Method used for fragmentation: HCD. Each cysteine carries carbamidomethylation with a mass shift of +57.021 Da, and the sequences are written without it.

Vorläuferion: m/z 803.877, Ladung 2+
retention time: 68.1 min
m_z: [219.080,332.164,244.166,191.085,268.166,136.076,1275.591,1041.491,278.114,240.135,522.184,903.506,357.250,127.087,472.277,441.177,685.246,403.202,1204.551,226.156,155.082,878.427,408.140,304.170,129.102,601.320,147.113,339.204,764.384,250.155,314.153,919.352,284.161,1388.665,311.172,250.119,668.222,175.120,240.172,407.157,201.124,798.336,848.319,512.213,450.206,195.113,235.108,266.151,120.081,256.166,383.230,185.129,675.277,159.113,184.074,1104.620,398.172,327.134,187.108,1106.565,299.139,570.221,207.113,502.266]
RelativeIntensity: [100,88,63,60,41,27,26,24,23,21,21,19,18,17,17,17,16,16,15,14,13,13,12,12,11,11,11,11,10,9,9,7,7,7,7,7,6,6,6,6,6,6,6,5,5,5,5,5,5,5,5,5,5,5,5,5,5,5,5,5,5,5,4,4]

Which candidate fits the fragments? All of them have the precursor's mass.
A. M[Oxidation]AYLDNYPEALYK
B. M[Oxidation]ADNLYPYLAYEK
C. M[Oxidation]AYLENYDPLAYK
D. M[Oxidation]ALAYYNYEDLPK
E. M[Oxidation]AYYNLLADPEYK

Best fit: D
A count of matched b and y ions gives 3 for A, 3 for B, 3 for C, 14 for D and 3 for E.

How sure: 99%
Annotation:
* 147.113 = y1
* 244.166 = y2
* 357.250 = y3
* 472.277 = y4
* 601.320 = y5
* 764.384 = y6
* 878.427 = y7
* 1041.491 = y8
* 1204.551 = y9
* 1275.591 = y10
* 1388.665 = y11
* 219.080 = b2
* 332.164 = b3
* 403.202 = b4
* 129.102 = y1-H2O
* 226.156 = y2-H2O
* 155.082 = b2-CH4SO
* 268.166 = b3-CH4SO
* 314.153 = b3-H2O
* 339.204 = b4-CH4SO
* 502.266 = b5-CH4SO
* 191.085 = a2
* 304.170 = a3
* 185.129 = internal AL
* 207.113 = internal AY-CO
* 235.108 = internal AY
* 250.119 = internal YN-CO
* 256.166 = internal ALA
* 278.114 = internal YN
* 299.139 = internal YY-CO
* 327.134 = internal YY
* 398.172 = internal AYY
* 407.157 = internal NYE
* 408.140 = internal YED
* 441.177 = internal YYN
* 512.213 = internal AYYN
* 522.184 = internal NYED
* 570.221 = internal YNYE
* 136.076 = Y immonium